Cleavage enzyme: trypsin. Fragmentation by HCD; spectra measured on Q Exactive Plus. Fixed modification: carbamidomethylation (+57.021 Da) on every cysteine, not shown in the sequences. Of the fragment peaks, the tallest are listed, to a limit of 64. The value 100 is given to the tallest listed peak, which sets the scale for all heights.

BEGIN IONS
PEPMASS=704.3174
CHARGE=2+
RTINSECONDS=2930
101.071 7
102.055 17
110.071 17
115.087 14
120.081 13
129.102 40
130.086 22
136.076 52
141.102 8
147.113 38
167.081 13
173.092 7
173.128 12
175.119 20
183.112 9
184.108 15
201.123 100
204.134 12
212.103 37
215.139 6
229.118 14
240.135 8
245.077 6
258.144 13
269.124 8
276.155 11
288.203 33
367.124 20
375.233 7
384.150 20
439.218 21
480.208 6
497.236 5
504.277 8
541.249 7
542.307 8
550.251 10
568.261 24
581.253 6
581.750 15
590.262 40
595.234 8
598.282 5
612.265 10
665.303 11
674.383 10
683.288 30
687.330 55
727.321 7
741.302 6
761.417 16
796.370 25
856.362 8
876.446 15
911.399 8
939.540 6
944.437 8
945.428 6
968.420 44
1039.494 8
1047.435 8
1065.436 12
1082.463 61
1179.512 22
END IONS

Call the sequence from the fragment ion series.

With a charge of 2+, the precursor at m/z 704.3174 amounts to 1406.620 Da as a neutral molecule.

y series (read from the C-terminus; start 19.018, water plus a proton):
y1 147.113: +128.095 = K
y2 276.155: +129.042 = E
y3 439.218: +163.063 = Y
y4 568.261: +129.043 = E
y5 683.288: +115.027 = D
y6 796.370: +113.082 = L/I
y7 911.399: +115.029 = D
y8 968.420: +57.021 = G
y9 1082.463: +114.043 = N
y10 1179.512: +97.049 = P
Step from the final y ion to the whole peptide (MH+): 228.12 = a gap that could be D + L/I, or E + V

The b-ion series, read from the N-terminus, with a start of 1.007 (one proton):
b2 229.118: +228.111 = a gap that could be D + L/I, or E + V, or M + P
b? 497.236: +268.118 = a gap that could be H + M
b? 612.265: +115.029 = D

Putting the steps together: (228.111 Da)PNGDLDEYEK. This is not a full sequence. Any L could be I.

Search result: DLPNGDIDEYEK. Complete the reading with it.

DL weighs 228.111, for the gap of 228.111.
The peptide's calculated mass is 1406.620 Da.

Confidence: high, 99%
Peak annotations: 102.055 (imm(E)); 129.102 (y1-H2O); 130.086 (y1-NH3); 136.076 (imm(Y)); 147.113 (y1); 184.108 (internal-PN-CO); 201.123 (a2); 212.103 (internal-PN); 229.118 (b2); 245.077 (internal-DE); 258.144 (y2-H2O); 269.124 (internal-PNG); 276.155 (y2); 384.150 (internal-PNGD); 439.218 (y3); 480.208 (b5-NH3); 497.236 (b5); 550.251 (y4-H2O); 568.261 (y4); 581.253 (y10-H2O++); 581.750 (y10-NH3++); 590.262 (y10++); 595.234 (b6-NH3); 612.265 (b6); 683.288 (y5); 796.370 (y6); 911.399 (y7); 968.420 (y8); 1065.436 (y9-NH3); 1082.463 (y9); 1179.512 (y10)